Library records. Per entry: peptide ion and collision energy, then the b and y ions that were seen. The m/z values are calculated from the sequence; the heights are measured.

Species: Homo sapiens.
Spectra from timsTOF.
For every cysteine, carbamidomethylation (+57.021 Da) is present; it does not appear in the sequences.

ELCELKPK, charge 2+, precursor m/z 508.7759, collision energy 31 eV
243.134; 15 "b2"
244.166; 36 "y2"
372.261; 26 "y3"
403.165; 50 "b3"
485.345; 47 "y4"
532.207; 13 "b4"
614.387; 45 "y5"
645.291; 6 "b5"
774.418; 100 "y6"
870.439; 5 "b7"
887.502; 10 "y7"

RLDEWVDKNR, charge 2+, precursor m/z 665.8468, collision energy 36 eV
385.219; 100 "b3"
417.257; 87 "y3"
532.284; 48 "y4"
700.341; 68 "b5"
799.410; 62 "b6"
914.437; 32 "b7"
946.474; 40 "y7"

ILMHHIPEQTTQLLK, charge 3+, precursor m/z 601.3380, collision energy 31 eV
227.175; 44 "b2"
260.197; 45 "y2"
316.671; 59 "b5^2+"
358.216; 30 "b3"
373.281; 28 "y3"
495.275; 50 "b4"
501.340; 50 "y4"
529.298; 100 "y9^2+"
585.840; 54 "y10^2+"
602.387; 36 "y5"
632.334; 35 "b5"
651.337; 17 "b11^2+"
654.370; 43 "y11^2+"
703.435; 36 "y6"
715.366; 63 "b12^2+"
722.899; 41 "y12^2+"
745.418; 43 "b6"
771.909; 55 "b13^2+"
788.419; 40 "y13^2+"
828.451; 35 "b14^2+"
831.493; 30 "y7"
844.961; 52 "y14^2+"
960.536; 30 "y8"
1057.589; 16 "y9"
1170.673; 42 "y10"
1301.667; 62 "b11"
1429.726; 16 "b12"